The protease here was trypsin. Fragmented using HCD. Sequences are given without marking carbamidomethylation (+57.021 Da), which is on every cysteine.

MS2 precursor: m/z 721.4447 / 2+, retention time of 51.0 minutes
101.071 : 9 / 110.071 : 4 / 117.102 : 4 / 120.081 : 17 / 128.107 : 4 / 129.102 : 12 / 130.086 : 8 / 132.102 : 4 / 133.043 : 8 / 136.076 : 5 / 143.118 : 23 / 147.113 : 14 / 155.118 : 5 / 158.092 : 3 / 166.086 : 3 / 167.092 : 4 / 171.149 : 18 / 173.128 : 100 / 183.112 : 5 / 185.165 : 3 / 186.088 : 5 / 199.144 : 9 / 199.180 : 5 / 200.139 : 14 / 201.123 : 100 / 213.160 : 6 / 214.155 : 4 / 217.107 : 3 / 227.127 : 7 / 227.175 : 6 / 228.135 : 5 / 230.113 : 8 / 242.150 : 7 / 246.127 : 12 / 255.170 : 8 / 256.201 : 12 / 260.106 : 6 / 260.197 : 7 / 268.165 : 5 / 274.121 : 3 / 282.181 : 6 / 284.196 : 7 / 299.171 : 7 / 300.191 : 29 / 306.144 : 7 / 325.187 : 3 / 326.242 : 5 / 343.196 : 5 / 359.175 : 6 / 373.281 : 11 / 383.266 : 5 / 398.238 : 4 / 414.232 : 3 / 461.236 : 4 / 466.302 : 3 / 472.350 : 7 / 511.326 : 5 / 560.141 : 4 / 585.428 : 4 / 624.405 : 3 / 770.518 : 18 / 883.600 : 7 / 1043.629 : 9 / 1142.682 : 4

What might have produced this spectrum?
TVVVCIGQIVLLK
Reliability: secure

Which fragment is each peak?
201.12 is b2+; 173.13 is a2+; 300.19 is b3+; 770.52 is y7+; 171.15 is VV-CO internal; 147.11 is y1+; 129.10 is y1-H2O+; 246.13 is CI-CO internal; 373.28 is y3+; 101.07 is imm. Q; 1043.63 is y9+; 199.14 is VV internal; 130.09 is y1-NH3+; 133.04 is imm. C(cam); 883.60 is y8+; 260.20 is y2+; 299.17 is IGQ internal; 472.35 is y4+; 242.15 is QI internal; 282.18 is b3-H2O+; 213.16 is IV internal; 260.11 is VC internal; 359.18 is VVC internal; 227.18 is LL internal; 186.09 is GQ internal; 199.18 is LL-CO internal; 183.11 is b2-H2O+; 326.24 is IVL internal; 398.24 is GQIV internal; 585.43 is y5+; 214.16 is QI-CO internal; 1142.68 is y10+; 274.12 is CI internal; 185.17 is IV-CO internal; 158.09 is GQ-CO internal